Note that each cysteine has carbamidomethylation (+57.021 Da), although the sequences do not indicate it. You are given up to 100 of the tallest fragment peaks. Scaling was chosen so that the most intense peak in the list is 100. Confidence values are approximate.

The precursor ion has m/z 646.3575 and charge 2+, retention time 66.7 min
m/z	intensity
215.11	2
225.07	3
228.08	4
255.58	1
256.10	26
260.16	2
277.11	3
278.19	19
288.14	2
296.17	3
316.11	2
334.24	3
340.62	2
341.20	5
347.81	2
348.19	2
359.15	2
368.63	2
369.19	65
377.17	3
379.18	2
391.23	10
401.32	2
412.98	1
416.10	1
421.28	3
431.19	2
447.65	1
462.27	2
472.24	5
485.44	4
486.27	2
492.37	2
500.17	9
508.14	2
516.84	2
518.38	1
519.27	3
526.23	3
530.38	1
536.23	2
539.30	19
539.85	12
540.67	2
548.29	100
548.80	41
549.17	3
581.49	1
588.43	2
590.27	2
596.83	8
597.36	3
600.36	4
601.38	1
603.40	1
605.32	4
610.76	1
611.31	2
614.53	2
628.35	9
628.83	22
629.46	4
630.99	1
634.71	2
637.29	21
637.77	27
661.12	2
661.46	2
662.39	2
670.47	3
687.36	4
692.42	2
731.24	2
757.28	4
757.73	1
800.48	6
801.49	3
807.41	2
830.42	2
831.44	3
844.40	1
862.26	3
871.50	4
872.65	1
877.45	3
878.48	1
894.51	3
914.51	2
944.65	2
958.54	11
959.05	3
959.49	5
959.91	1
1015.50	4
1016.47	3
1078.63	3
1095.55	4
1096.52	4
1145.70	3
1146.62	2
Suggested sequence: VPHSALSPWGIK
Confidence in the match: almost certain
Elemental formula: C61H94N16O15
Explained intensity: 34%
Cleavages seen: 8 of 11
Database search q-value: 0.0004
Peak assignments: b3 (334.24) | b4 (421.28) | y10-H2O^2+ (539.30) | y10^2+ (548.29) | y11^2+ (596.83) | y5 (600.36) | y5 M+1 (601.38) | b6 (605.32) | precursor-H2O^2+ (637.29) | y6 (687.36) | y7 (800.48) | y7 M+1 (801.49) | y8 (871.50) | y8 M+1 (872.65) | y9 (958.54) | y10-NH3 (1078.63) | y10 (1095.55) | b11 (1145.70) | b11 M+1 (1146.62)

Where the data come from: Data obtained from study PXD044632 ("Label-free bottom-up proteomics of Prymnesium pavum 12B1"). Material from Prymnesium parvum was analysed. Lyophilized cells lysed in urea/SDS buffer, sonicated, reduced (DTT), alkylated (IAA), trypsin digested; nanoLC C18 (150 mm) 183-min gradient, Orbitrap Fusion positive mode, data-dependent HCD with ion-trap MS2. Conditions of this sample: strain: 12B1; material: lyophilized cell pellet; extract: tryptic peptides (urea/SDS lysate). Digestion was done with trypsin. Spectra were recorded on Orbitrap Fusion using CID fragmentation. Fragment tolerance: 0.5 m/z.